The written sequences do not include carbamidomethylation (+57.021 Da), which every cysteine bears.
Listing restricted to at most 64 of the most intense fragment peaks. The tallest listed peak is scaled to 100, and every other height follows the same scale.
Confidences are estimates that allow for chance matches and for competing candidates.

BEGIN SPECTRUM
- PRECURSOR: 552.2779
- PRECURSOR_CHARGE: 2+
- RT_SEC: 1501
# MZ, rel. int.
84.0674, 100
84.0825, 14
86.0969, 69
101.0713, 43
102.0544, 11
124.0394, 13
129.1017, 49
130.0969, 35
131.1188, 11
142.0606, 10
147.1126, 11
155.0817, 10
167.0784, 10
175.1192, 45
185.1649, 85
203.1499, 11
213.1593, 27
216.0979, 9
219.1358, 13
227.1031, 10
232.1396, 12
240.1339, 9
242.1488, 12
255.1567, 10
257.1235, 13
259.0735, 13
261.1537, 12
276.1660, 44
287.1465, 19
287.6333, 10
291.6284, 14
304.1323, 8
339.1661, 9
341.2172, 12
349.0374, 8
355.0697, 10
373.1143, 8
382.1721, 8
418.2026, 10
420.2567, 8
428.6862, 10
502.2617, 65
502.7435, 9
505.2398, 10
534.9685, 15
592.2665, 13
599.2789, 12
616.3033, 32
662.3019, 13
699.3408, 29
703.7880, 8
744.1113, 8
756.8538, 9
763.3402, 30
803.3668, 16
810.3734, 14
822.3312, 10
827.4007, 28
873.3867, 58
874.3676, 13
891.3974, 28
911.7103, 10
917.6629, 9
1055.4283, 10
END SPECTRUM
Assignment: VLQM[Oxidation]NPETR, probability 0.99
Chemical formula: C45H78N14O16S | Calculated mass: 1102.5441 Da | Precursor mass error: -2.6 ppm | Intensity explained: 53% | Bond coverage: 8 of 8 | Observed mass: 1102.541 Da | Residues the ladder does not order: none
Ion assignments: 175.12 = y1, 276.17 = y2, 502.26 = y4, 616.30 = y5, 763.34 = y6, 382.17 = y6++, 891.40 = y7, 502.74 = y8++, 213.16 = b2, 341.22 = b3, 699.34 = b6, 599.28 = y5-NH3, 827.40 = y7-CH4SO, 873.39 = y7-H2O, 874.37 = y7-NH3, 810.37 = b7-H2O, 185.16 = a2, 227.10 = internal-PE, 242.15 = internal-LQ, 86.10 = imm. L/I, 101.07 = imm. Q, 102.05 = imm. E

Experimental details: Sample details: organism: Physcomitrella patens. Enzyme used for proteolysis: trypsin. Recorded on Q Exactive.